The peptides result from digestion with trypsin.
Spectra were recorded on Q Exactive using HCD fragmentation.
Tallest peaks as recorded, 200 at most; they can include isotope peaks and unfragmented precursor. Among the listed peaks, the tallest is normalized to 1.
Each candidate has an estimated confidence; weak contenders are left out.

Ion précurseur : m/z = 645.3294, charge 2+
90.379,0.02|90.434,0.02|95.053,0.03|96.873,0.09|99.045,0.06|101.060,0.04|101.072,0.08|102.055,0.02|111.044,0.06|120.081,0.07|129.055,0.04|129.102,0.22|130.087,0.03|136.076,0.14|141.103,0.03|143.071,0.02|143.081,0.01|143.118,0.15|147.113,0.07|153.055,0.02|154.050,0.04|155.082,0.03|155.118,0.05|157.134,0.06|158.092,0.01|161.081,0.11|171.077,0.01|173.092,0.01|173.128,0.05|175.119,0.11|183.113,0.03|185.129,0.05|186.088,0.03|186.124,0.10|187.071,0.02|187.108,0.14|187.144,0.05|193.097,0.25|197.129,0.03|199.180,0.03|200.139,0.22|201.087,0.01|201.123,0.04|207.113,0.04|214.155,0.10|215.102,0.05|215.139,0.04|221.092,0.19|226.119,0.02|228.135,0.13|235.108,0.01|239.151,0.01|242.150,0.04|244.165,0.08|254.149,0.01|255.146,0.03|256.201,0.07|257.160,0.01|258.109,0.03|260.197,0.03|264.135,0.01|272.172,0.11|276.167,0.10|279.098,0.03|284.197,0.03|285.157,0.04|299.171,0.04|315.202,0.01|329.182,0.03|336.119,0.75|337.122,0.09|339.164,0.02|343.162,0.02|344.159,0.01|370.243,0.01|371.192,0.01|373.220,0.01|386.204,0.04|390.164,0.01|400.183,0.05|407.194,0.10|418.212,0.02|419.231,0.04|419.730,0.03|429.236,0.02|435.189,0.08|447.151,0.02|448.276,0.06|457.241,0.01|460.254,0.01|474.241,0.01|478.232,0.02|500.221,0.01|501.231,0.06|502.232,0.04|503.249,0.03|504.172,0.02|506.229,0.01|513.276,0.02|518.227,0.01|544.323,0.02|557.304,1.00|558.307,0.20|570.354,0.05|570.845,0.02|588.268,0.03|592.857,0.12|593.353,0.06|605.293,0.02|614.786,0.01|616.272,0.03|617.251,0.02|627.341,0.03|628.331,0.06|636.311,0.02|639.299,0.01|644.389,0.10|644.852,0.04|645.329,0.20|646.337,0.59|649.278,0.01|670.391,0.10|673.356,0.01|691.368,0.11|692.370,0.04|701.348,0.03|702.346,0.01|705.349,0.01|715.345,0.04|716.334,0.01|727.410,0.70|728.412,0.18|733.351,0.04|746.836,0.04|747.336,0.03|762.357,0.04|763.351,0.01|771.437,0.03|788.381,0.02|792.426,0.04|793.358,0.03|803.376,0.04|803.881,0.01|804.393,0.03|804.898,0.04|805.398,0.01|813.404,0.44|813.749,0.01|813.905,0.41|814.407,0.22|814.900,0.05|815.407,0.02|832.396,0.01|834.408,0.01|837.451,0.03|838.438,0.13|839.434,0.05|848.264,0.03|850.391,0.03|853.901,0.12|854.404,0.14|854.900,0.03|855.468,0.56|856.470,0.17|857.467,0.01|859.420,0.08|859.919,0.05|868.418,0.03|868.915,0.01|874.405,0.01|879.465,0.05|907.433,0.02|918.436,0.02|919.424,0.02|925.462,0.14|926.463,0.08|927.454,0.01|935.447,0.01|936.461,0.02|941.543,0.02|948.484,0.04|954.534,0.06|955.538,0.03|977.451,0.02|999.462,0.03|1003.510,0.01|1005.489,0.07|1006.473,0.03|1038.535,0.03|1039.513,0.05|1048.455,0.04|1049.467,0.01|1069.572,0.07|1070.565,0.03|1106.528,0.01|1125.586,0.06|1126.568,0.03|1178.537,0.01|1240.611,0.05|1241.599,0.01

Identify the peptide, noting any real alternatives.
{"GYDVQGLPSTPR": "near certain, 99%"}

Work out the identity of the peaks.
101.072,imm. Q
136.076,imm. Y
158.092,y1-NH3
175.119,y1
186.088,internal QG
187.108,internal DV-CO
193.097,a2
200.139,internal VQ-CO
215.102,internal DV
221.092,b2
228.135,internal VQ
255.146,y2-NH3
272.172,y2
279.098,internal YD
285.157,internal VQG
299.171,internal QGL
336.119,b3
337.122,b3 isotope
343.162,internal DVQ
373.220,y3
400.183,internal DVQG
407.194,a4
419.231,y8-H2O^2+
419.730,y8-H2O^2+ isotope
435.189,b4
460.254,y4
557.304,y5
558.307,y5 isotope
645.329,precursor^2+
670.391,y6
715.345,b7-H2O
727.410,y7
728.412,y7 isotope
733.351,b7
837.451,y8-H2O
838.438,y8-NH3
839.434,y8-NH3 isotope
855.468,y8
856.470,y8 isotope
857.467,y8 2nd isotope
954.534,y9
955.538,y9 isotope
1069.572,y10

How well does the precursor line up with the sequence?
With a calculated m/z of 645.3279, the error comes to +2.4 ppm.

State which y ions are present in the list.
y1, y2, y3, y4, y5, y6, y7, y8, y9 and y10.

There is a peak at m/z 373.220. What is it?
The ion y3 gives the peak at m/z 373.220; it corresponds to the last 3 residues (TPR), charge 1+.

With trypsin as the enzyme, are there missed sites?
No missed cleavages.